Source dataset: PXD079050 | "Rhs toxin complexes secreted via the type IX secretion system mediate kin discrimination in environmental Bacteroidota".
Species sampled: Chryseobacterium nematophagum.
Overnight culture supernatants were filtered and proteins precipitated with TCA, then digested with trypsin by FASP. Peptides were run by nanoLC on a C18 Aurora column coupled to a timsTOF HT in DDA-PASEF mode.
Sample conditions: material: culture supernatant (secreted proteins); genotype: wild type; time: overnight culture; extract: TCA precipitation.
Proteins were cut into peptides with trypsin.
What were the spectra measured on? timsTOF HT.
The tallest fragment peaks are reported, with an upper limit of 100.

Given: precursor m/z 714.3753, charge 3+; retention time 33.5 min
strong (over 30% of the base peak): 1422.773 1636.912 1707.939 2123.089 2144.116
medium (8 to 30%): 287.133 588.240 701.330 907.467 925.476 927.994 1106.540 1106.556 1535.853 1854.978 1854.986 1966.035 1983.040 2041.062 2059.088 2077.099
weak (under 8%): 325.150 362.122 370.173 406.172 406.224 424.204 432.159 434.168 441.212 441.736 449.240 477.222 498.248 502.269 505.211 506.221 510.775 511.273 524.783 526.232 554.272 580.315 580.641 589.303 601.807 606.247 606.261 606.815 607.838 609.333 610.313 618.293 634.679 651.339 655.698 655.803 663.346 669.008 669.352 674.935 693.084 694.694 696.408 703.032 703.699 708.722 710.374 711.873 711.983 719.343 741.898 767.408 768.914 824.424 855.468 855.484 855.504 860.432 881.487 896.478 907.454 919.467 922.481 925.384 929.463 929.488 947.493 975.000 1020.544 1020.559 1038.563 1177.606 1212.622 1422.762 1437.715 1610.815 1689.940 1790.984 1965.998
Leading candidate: TGQM(ox)ATIPIGDQGRNPIEVK
Conf.: probable
Formula: C90H153N27O31S; Explained intensity: 45%; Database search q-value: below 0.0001; Neutral mass: 2140.104 Da
Matched peaks: 855.504 is y7, 1212.622 is y11, 606.815 is y11++, 1422.773 is y13 +PI, 1535.853 is y14 +I, 1636.912 is y15 +T, 1707.939 is y16 +A, 1854.978 is y17 +M(ox), 927.994 is y17++, 1983.040 is y18 +Q, 1020.544 is y19++ +G, 287.133 is b3 +TGQ, 434.168 is b4 +M(ox), 505.211 is b5 +A, 606.261 is b6 +T, 719.343 is b7 +I, 929.488 is b9 +PI, 1689.940 is y16-H2O, 1790.984 is y17-CH4SO, 919.467 is y17-NH3++, 1965.998 is y18-NH3, 370.173 is b4-CH4SO, 441.212 is b5-CH4SO, 588.240 is b6-H2O, 701.330 is b7-H2O
Likely interfering peptide: NHLTSLTGTLPNYDNNKLK (3+), giving 767.408 is b7, 824.424 is b8, 925.476 is b9, 1038.563 is b10